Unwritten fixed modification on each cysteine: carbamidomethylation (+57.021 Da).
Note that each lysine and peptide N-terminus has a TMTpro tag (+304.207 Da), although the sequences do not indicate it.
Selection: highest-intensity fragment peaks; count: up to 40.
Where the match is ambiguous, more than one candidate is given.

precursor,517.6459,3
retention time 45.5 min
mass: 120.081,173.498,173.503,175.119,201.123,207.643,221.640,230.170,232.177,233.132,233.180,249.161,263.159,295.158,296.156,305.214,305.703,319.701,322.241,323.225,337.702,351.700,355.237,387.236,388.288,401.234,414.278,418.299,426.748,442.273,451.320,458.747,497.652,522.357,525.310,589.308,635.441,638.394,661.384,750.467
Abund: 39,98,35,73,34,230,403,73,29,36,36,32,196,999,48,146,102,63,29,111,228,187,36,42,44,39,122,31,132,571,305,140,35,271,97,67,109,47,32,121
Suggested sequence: HM(ox)LVVEAK (98%)
Mods: oxidation on M2
Monoisotopic mass: 1549.9147 Da
Error: +0.7 ppm
Matched intensity: 62%
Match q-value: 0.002
Stretches of unproven order: V5-E6
Peak labels: 451.32 = y1, 522.36 = y2, 750.47 = y4, 442.27 = b1, 221.64 = b1^2+, 589.31 = b2, 295.16 = b2^2+, 351.70 = b3^2+, 401.23 = b4^2+, 525.31 = b2-CH4SO, 638.39 = b3-CH4SO, 414.28 = a1, 305.21 = intact tag

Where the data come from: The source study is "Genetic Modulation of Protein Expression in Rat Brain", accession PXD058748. The sample was prepared from Rattus norvegicus. Whole brain lysed in urea, Lys-C and trypsin digestion, 11-plex or 16-plex TMT labelling, offline basic reversed-phase fractionation, acidic LC-MS/MS on Orbitrap Fusion. Experimental condition: material: whole brain. Enzymatic digestion was performed using trypsin. Instrument = Orbitrap Fusion; fragmentation = HCD.